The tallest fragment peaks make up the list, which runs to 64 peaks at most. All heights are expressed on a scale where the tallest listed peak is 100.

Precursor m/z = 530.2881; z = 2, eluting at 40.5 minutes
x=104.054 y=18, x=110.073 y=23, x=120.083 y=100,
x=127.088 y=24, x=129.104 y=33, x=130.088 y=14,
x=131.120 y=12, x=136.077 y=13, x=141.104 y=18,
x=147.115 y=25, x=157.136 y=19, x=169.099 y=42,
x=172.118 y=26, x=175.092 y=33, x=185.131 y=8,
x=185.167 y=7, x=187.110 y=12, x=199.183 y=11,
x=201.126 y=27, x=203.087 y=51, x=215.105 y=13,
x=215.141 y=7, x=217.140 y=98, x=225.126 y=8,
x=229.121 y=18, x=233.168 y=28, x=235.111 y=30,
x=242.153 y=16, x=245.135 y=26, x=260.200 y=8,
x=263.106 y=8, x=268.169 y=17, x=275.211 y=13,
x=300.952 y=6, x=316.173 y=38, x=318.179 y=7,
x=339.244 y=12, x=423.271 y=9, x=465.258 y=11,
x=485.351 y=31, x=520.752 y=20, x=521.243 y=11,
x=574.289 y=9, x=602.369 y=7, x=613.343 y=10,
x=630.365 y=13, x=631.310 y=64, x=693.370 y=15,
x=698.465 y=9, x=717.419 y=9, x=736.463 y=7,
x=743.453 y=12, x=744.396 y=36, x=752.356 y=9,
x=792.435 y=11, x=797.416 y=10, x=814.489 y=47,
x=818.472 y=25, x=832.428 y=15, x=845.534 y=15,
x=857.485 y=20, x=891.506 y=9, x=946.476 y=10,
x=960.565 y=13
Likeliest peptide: AMLLGGGPTDK
Confidence: 99%
Modified residues: none
Explained intensity: 26%
Bond coverage: 5 of 10
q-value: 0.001
Observed mass: 1058.562 Da
Residues the ladder does not order: A1-M2, G6-D10
Peak labels:
- y1, 147.115
- y6, 574.289
- y7, 631.310
- y8, 744.396
- y9, 857.485
- b2, 203.087
- b3, 316.173
- y1-H2O, 129.104
- y1-NH3, 130.088
- a2, 175.092
- Imm-M, 104.054

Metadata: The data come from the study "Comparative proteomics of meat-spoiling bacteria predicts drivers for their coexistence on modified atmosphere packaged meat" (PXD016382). The sample: material: bacterial cells; medium: meat simulation medium; time: exponential growth phase. Digestion enzyme: trypsin. Fragment spectra were generated by HCD and measured on Q Exactive HF-X.